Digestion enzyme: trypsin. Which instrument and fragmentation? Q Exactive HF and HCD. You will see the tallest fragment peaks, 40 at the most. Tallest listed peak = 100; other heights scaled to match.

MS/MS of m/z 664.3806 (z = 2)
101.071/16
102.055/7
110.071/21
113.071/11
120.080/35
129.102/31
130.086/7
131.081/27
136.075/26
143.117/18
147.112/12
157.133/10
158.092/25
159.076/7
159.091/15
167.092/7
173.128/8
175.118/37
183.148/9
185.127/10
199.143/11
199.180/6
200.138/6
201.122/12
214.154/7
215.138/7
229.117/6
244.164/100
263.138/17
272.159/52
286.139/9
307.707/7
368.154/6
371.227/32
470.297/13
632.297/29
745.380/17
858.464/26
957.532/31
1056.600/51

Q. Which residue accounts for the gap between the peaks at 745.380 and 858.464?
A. The two peaks differ by 113.084; this matches leucine or isoleucine (L/I), residue mass 113.084.

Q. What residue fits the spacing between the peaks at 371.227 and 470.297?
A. With a residue mass of 99.068, valine (V) matches the gap of 99.070.

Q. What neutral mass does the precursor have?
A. Neutral mass: 1326.747 Da; formula: (m/z − 1.00728) × 2.

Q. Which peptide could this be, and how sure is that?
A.
1. (+57.02)-TIVVILPSSGER | 0.85

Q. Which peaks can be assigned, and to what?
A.
* 175.118 = y1
* 632.297 = y6
* 745.380 = y7
* 858.464 = y8
* 957.532 = y9
* 1056.600 = y10
* 159.076 = b1
* 272.159 = b2
* 371.227 = b3
* 470.297 = b4
* 158.092 = y1-NH3
* 131.081 = a1
* 244.164 = a2
* 199.143 = int VV
* 102.055 = immonium E

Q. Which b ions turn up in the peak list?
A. b1, b2, b3 and b4.

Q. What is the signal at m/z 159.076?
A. Peak at m/z 159.076, assigned b1: the first residue (T), charge 1+.

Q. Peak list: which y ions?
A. y1, y6, y7, y8, y9 and y10.